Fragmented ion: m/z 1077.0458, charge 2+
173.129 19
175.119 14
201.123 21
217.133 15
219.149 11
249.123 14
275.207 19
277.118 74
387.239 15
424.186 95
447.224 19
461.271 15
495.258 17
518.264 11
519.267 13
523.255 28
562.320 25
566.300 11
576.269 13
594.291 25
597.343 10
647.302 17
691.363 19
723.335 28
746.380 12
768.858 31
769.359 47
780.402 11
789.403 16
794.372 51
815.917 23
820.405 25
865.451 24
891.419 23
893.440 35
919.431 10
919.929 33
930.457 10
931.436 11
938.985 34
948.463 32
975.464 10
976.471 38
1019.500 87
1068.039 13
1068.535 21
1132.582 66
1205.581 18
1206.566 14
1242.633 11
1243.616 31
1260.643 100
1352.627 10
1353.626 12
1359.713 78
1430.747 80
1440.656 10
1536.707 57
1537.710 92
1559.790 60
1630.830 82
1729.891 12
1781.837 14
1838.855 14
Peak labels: 275.21 y2 +KK, 461.27 y4 +GE, 562.32 y5 +T, 691.36 y6 +E, 820.41 y7 +E, 948.46 y8 +Q, 1019.50 y9 +A, 1132.58 y10 +L, 1260.64 y11 +Q, 1359.71 y12 +V, 1430.75 y13 +A, 1559.79 y14 +E, 780.40 y14²⁺, 1630.83 y15 +A, 815.92 y15²⁺, 1729.89 y16 +V, 865.45 y16²⁺, 938.99 y17²⁺ +F, 277.12 b2 +FE, 424.19 b3 +F, 523.26 b4 +V, 594.29 b5 +A, 723.34 b6 +E, 794.37 b7 +A, 893.44 b8 +V, 930.46 y8-H2O, 931.44 y8-NH3, 1242.63 y11-H2O, 1243.62 y11-NH3, 249.12 a2, 495.26 a4, 566.30 a5, 1068.04 precursor-H2O²⁺, 1068.54 precursor-NH3²⁺, 447.22 internal EFVA
Candidate peptides:
1. FEFVAEAVQLAQEETGEKK (0.99)
PTMs: none | Molecular formula: C96H149N23O33 | Calculated monoisotopic mass: 2152.0688 Da | Mass error: +3.8 ppm | Share of listed intensity explained: 67% | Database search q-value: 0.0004

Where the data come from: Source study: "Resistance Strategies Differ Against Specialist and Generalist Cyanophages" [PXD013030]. Experimental condition: organism: Synechococcus; treatment: cyanophage infection. The sample was digested using trypsin. Mass spectrometer Q Exactive, fragmentation HCD.